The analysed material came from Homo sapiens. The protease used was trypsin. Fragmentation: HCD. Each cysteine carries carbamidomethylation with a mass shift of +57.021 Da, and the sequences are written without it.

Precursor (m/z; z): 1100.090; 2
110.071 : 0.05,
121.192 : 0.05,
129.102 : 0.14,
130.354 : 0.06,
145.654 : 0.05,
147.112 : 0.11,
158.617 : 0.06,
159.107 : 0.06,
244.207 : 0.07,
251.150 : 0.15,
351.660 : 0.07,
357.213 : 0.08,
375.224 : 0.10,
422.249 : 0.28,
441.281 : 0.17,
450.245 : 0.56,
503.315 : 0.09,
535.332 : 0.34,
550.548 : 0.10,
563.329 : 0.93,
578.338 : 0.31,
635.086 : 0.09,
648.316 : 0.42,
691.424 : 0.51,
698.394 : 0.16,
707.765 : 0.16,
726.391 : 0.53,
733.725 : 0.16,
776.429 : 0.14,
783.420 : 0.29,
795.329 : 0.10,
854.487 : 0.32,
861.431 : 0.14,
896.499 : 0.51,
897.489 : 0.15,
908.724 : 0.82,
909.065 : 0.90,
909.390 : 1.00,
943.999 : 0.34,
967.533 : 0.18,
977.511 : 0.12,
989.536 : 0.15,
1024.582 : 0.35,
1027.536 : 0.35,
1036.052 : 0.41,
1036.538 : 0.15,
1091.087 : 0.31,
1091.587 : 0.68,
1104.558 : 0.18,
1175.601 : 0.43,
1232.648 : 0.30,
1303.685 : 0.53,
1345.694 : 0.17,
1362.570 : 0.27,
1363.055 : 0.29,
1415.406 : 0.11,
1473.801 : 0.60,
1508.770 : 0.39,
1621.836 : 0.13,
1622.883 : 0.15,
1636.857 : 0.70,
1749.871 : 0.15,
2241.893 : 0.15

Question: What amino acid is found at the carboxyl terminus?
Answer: K (lysine).

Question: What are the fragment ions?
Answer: y1 (147.112), y3 (375.224), y6 (648.316), y8 (861.431), y11 (1104.558), y12 (1175.601), y14 (1345.694), y15 (1508.770), y16 (1621.836), y21^2+ (1036.052), b5 (441.281), b6 (578.338), b7 (691.424), b8 (854.487), b10 (1024.582), b16^2+ (776.429), b20^2+ (977.511), y1-H2O (129.102), y3-H2O (357.213), y21-NH3^2+ (1027.536), precursor-H2O^2+ (1091.087), precursor-NH3^2+ (1091.587), imm(H) (110.071)

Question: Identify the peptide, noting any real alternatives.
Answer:
1. KAGLAHLYGIAGSVNVTGDEVK (85%)

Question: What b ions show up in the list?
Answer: b5, b6, b7, b8, b10, b16 and b20.